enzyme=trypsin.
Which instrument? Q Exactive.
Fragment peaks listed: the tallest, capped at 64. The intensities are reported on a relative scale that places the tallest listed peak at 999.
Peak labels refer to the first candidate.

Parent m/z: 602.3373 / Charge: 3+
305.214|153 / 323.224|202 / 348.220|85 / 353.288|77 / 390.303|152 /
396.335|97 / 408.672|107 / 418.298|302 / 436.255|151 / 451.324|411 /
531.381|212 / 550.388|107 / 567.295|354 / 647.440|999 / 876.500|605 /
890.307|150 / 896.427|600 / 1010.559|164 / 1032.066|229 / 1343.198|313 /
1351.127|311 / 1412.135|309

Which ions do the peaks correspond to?
ion	m/z
y1+	451.32
y2+	550.39
y3+	647.44
b1+	436.26
b2+	567.30
b5+	896.43
tag ion	305.21

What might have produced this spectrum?
#1 [+304.2071]-MMSNQYVPVK[+304.2071] - 99%

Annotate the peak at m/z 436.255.
At m/z 436.255: b1+, corresponding to the first residue (M), charge 1+.

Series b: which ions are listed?
b1, b2 and b5.

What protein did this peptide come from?
Uveal autoantigen with coiled-coil domains and ankyrin repeats (UACA, Q9BZF9), residues 854 to 863.